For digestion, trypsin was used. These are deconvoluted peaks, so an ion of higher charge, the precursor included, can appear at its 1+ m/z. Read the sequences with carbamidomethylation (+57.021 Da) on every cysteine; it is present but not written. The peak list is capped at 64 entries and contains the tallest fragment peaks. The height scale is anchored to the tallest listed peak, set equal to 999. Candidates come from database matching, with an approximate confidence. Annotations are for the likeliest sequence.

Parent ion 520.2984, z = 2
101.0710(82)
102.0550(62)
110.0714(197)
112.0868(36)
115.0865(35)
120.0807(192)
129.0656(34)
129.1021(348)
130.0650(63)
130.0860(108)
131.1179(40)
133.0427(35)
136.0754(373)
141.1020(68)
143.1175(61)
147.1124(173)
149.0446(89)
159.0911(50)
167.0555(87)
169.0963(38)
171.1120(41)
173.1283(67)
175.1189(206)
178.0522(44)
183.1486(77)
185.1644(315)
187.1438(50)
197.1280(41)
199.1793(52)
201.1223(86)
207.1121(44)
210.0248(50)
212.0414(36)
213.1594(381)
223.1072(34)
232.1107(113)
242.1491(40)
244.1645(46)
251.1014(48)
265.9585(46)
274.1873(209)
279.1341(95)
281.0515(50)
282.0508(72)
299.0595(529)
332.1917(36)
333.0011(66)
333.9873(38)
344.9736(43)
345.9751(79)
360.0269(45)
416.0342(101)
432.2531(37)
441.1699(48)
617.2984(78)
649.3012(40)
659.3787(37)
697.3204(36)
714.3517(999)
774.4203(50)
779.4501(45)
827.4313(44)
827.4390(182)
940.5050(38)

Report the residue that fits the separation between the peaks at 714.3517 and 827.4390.
Subtraction gives 113.0873, which matches the residue mass of leucine or isoleucine (L/I) (113.0841).

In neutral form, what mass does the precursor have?
Computed: 1038.582 Da. Method: (m/z − 1.00728) × 2.

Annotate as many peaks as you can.
175.1189: y1 +R | 274.1873: y2 +V | 617.2984: y5 +NND | 714.3517: y6 +P | 827.4390: y7 +I | 213.1594: b2 +VL | 697.3204: y6-NH3 | 185.1644: a2 | 441.1699: PNND internal | 112.0868: Imm-R-NH3

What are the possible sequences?
VLIPNNDVR
ID confidence: confident, 99%

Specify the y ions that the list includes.
y1, y2, y5, y6 and y7.